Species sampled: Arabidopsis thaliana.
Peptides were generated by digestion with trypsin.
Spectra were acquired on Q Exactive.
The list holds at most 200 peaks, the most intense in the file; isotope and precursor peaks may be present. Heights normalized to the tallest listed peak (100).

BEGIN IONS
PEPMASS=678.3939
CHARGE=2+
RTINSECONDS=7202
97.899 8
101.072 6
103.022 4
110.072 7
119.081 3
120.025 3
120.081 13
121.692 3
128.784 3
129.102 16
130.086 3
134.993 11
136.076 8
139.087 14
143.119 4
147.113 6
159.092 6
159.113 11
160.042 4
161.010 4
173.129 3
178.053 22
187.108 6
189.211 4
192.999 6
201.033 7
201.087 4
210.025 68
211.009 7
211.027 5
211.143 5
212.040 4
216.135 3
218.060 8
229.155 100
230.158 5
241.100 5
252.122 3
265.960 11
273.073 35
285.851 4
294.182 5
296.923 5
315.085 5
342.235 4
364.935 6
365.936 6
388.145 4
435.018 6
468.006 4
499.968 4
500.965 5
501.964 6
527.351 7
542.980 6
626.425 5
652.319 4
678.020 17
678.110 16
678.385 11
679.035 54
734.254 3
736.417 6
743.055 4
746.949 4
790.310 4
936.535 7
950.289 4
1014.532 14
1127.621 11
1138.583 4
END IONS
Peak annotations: 211.143: y(2)-H2O, 216.135: b(2), 229.155: y(2), 230.158: y(2) M+1, 342.235: y(3), 527.351: b(5), 626.425: b(6), 678.385: precursor²⁺, 1014.532: b(10), 1127.621: b(11)
Top hit: SKVVIVDSGELPL
How sure: highly likely
Chemical formula: C61H106N14O20; Precursor error: +1.8 ppm; Matched intensity: 24%; Bonds covered: 5 of 12; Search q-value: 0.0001; Organism: Arabidopsis thaliana; Precursor neutral mass: 1354.773 Da; Order not shown by the fragments: S1-K2, V3-I5, D7-E10, P12-L13